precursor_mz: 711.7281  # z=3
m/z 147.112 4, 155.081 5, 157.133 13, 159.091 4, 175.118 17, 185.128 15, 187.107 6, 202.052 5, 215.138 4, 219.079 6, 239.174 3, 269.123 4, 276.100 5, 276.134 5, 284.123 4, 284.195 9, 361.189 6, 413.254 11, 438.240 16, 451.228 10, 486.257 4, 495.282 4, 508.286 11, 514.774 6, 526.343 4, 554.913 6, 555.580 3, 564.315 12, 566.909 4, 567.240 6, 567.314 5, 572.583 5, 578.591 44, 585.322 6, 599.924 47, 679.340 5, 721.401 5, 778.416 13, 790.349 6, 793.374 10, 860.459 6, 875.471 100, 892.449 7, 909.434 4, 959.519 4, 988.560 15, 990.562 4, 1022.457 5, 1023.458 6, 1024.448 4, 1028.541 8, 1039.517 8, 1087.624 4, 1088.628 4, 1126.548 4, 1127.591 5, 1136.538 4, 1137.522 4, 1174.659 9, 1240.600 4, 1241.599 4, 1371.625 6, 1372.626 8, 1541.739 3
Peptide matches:
#1 ALVDSVFQVSVLPGNVGYLR	99%
PTMs: none
Calculated monoisotopic mass: 2132.1630 Da
Intensity explained: 49%
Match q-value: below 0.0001
Protein: Retinol-binding protein 3 (Rbp3, P49194)
Observed mass: 2132.162 Da
Assigned peaks: 175.118 y1+, 508.286 y4+, 721.401 y6+, 778.416 y7+, 875.471 y8+, 438.240 y8++, 988.560 y9+, 1087.624 y10+, 1174.659 y11+, 185.128 b2+, 284.195 b3+, 486.257 b5+, 585.322 b6+, 860.459 b8+, 959.519 b9+, 567.314 b6-H2O+, 1028.541 b10-H2O+, 1127.591 b11-H2O+, 157.133 a2+, 155.081 int. PG, 187.107 int. SV, 269.123 int. PGN, 276.134 int. FQ, 1088.628 y10+ isotope

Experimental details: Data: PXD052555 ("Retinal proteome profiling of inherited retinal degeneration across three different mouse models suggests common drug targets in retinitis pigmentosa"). The origin of the sample is Mus musculus. Retinal proteomes of inherited retinal degeneration mouse models were compared with age- and sex-matched wild-type mice to find shared disease pathways and possible drug targets in retinitis pigmentosa. This set holds the rd10 cohort reared in darkness to postnatal day 28, then moved to cyclic light and sampled at postnatal day 38, with 6 rd10 and 6 wild-type retinas analysed by data-dependent acquisition. Experimental condition: material: retina; genotype: wild type; health: healthy; time: postnatal day 38; setting: dark rearing to postnatal day 28, then cyclic light rearing for 9 days; sex: female. The digestion used trypsin. Spectra were recorded on Q Exactive using HCD fragmentation.